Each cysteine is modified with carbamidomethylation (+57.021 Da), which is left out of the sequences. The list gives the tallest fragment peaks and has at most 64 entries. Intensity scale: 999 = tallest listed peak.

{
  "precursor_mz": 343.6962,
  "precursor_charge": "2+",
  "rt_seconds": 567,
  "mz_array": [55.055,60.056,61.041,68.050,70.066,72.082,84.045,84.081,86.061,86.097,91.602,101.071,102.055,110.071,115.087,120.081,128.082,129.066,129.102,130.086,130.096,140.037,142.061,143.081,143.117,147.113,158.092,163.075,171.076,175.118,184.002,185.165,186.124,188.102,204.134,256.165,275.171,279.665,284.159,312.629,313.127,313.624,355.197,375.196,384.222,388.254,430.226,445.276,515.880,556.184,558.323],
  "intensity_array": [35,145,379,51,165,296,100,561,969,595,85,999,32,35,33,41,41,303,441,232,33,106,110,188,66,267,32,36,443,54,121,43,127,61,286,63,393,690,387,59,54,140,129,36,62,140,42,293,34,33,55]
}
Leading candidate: GAP[Oxidation]GLAGK
Estimated probability: 90%
Alternatives: none found
Calculated mass: 685.3759 Da; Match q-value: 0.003; From protein: Collagen alpha-2(VI) chain (COL6A2, P12110); Protein positions: 319-326; Measured neutral mass: 685.378 Da
Ion assignments: 70.066 (imm(P)), 84.081 (imm(K-NH3)), 86.097 (imm(L/I)), 101.071 (a2), 129.066 (b2), 129.102 (y1-H2O), 130.086 (y1-NH3), 143.081 (internal-P[Oxidation]G-CO), 147.113 (y1), 171.076 (internal-P[Oxidation]G), 186.124 (y2-H2O), 204.134 (y2), 275.171 (y3), 279.665 (y6(2+)), 284.159 (internal-P[Oxidation]GL), 355.197 (internal-AP[Oxidation]GL), 388.254 (y4), 445.276 (y5), 558.323 (y6)

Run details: Species of origin: Homo sapiens. The sample: material: skin, inner arm (sun-protected). The protein sample was treated with trypsin for digestion. Data acquired on LTQ Orbitrap Velos.